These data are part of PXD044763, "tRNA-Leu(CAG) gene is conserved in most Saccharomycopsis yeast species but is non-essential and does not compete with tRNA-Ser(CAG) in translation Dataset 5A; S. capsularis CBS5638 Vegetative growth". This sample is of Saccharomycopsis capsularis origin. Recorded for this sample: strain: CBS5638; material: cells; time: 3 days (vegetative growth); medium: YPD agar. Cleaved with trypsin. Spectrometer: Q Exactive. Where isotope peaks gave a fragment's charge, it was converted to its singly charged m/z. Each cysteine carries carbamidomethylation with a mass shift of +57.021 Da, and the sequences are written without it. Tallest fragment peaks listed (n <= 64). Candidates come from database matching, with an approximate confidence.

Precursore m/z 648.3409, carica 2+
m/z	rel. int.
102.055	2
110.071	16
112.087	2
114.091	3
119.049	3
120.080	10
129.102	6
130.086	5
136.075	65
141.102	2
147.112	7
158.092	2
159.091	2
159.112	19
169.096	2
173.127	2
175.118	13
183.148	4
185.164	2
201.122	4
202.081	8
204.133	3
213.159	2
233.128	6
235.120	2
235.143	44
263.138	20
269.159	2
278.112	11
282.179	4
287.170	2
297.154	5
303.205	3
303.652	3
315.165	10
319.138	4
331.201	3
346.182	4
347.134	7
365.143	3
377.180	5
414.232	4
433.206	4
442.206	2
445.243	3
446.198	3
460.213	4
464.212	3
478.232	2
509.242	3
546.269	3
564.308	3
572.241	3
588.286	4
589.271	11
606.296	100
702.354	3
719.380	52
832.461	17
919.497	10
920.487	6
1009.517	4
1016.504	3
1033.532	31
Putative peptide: VYNSLLPYGNR, probability 0.99
PTMs: none | Monoisotopic mass: 1294.6670 Da | Precursor error: +0.2 ppm | Bond coverage: 8 of 10 | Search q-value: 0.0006 | From protein: Methylenetetrahydrofolate dehydrogenase [NAD(+)] (DASC09_011890, A0AAV5QGL1) | Neutral mass: 1294.667 Da | Stretches of unproven order: V1-Y2, G9-N10
Peaks accounted for:
- y5, 606.30
- imm(Y), 136.08
- y6, 719.38
- a2, 235.14
- y9, 1033.53
- b2, 263.14
- y7, 832.46
- y1, 175.12
- y5-NH3, 589.27
- internal YN, 278.11
- internal NSL, 315.17
- y8, 919.50
- internal NS, 202.08
- internal YNS-H2O, 347.13
- internal NSL-H2O, 297.15
- b3, 377.18
- internal SL, 201.12
- y3, 346.18
- y9-NH3, 1016.50
- y5++, 303.65
- internal YNS, 365.14
- b4, 464.21
- y6-NH3, 702.35
- b4-H2O, 446.20
- y4, 509.24
- internal SL-CO, 173.13
- y1-NH3, 158.09
- imm(R-NH3), 112.09